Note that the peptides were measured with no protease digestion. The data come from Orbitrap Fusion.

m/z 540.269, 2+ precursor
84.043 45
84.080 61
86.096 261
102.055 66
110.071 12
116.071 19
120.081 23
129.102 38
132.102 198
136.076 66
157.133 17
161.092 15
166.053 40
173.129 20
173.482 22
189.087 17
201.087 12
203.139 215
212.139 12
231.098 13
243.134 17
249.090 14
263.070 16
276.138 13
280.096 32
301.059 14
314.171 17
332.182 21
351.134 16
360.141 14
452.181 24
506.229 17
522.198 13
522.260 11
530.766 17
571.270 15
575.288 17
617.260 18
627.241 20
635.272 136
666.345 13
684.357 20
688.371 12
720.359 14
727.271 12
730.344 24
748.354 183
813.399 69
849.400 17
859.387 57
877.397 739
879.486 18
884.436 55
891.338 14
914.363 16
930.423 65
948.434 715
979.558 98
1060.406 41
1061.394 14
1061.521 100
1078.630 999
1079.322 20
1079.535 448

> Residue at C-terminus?
It is leucine or isoleucine (L/I).

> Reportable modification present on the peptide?
Yes, report oxidation on M2.

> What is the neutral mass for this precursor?
It is 1078.523 Da, since (m/z − 1.00728) × 2 gives that value.

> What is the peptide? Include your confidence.
KM(+15.99)TEELEAL
Reliability: 99%
Alternatives: none

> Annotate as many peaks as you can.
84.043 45 Imm-E-H2O
84.080 61 Imm-K-NH3
86.096 261 Imm-L/I
102.055 66 Imm-E
110.071 12 unknown
116.071 19 unknown
120.081 23 unknown
129.102 38 unknown
132.102 198 y1
136.076 66 unknown
157.133 17 unknown
161.092 15 unknown
166.053 40 unknown
173.129 20 unknown
173.482 22 unknown
189.087 17 unknown
201.087 12 int EA
203.139 215 y2
212.139 12 b2-CH4SO
231.098 13 int TE
243.134 17 int EL
249.090 14 int M(+15.99)T
263.070 16 unknown
276.138 13 b2
280.096 32 unknown
301.059 14 unknown
314.171 17 y3-H2O
332.182 21 y3
351.134 16 unknown
360.141 14 int TEE
452.181 24 unknown
506.229 17 b4
522.198 13 unknown
522.260 11 unknown
530.766 17 unknown
571.270 15 b5-CH4SO
575.288 17 unknown
617.260 18 b5-H2O
627.241 20 unknown
635.272 136 b5
666.345 13 unknown
684.357 20 b6-CH4SO
688.371 12 unknown
720.359 14 a6
727.271 12 unknown
730.344 24 b6-H2O
748.354 183 b6
813.399 69 b7-CH4SO
849.400 17 a7
859.387 57 b7-H2O
877.397 739 b7
879.486 18 unknown
884.436 55 b8-CH4SO
891.338 14 unknown
914.363 16 unknown
930.423 65 b8-H2O
948.434 715 b8
979.558 98 unknown
1060.406 41 unknown
1061.394 14 unknown
1061.521 100 unknown
1078.630 999 unknown
1079.322 20 unknown
1079.535 448 parent

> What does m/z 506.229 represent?
m/z: 506.229 | Ion: b4 | Description: the first 4 residues (KMTE), charge 1+